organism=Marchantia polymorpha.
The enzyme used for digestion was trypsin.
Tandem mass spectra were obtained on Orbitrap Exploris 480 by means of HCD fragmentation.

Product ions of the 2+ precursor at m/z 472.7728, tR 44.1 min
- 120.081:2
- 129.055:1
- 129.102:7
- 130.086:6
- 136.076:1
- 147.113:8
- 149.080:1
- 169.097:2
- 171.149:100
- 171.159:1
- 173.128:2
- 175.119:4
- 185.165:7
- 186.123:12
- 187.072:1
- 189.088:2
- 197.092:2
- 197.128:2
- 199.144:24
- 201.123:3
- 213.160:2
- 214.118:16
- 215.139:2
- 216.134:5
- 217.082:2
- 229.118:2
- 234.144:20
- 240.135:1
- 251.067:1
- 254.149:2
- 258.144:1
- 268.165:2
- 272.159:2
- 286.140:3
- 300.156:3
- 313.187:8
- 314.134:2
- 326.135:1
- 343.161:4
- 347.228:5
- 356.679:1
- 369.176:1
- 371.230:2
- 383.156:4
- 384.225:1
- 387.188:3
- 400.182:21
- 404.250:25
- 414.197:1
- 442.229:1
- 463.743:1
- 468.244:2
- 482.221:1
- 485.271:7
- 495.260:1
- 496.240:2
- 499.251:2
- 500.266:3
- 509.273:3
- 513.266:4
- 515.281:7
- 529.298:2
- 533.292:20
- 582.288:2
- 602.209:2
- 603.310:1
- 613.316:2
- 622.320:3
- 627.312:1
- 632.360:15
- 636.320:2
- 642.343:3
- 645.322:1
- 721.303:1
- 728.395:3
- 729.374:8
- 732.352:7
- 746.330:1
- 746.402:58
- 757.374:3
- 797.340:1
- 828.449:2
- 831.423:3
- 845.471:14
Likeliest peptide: VVNVEGISK - 99%
PTMs: none
Molecular formula: C41H73N11O14
Calculated mass: 943.5338 Da
Precursor mass error: -3.0 ppm
Share of listed intensity explained: 78%
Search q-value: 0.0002
Residues the ladder does not order: none
Ions assigned: 147.11: y1; 234.14: y2; 347.23: y3; 404.25: y4; 533.29: y5; 632.36: y6; 746.40: y7; 845.47: y8; 199.14: b2; 313.19: b3; 129.10: y1-H2O; 130.09: y1-NH3; 216.13: y2-H2O; 515.28: y5-H2O; 258.14: y5-H2O²⁺; 728.40: y7-H2O; 729.37: y7-NH3; 828.45: y8-NH3; 171.15: a2; 173.13: int IS-CO; 186.12: int VN-CO; 187.07: int EG; 201.12: int IS; 214.12: int VN; 229.12: int VE; 286.14: int VEG; 300.16: int EGI; 343.16: int NVE; 387.19: int EGIS; 400.18: int NVEG; 442.23: int VNVE